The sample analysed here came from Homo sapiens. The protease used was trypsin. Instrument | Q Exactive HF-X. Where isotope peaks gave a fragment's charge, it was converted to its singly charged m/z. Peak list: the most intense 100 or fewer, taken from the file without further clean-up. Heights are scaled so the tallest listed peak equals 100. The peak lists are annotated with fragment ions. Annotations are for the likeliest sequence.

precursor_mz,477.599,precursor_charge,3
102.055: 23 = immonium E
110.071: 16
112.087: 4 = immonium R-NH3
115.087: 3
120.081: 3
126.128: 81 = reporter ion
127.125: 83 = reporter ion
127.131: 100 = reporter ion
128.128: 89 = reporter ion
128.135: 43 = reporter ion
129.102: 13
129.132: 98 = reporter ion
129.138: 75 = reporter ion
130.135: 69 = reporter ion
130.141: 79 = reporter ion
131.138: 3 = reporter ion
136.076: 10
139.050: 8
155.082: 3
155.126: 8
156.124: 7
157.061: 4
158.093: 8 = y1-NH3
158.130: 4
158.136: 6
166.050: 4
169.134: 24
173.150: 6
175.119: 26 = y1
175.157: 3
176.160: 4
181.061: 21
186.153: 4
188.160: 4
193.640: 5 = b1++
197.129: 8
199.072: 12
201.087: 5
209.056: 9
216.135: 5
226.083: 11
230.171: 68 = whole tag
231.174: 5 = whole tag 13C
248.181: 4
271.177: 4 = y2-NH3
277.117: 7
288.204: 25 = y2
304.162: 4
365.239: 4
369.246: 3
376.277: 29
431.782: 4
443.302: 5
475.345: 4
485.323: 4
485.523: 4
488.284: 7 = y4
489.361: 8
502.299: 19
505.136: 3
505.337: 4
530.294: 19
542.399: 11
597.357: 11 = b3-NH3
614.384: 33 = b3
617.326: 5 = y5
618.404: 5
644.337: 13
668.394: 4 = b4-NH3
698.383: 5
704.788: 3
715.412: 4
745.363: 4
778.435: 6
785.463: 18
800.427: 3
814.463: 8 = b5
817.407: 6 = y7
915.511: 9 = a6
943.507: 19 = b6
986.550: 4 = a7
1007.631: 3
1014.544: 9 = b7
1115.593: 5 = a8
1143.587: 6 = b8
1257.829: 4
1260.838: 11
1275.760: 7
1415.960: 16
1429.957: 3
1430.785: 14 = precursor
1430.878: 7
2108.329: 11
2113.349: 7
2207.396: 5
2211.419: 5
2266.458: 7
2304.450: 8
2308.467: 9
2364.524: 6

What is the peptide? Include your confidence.
- [TMT6plex]-RLDAEEAEIR	firm

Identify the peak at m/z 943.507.
mz=943.507; ion=b6; description=the first 6 residues (RLDAEE), charge 1+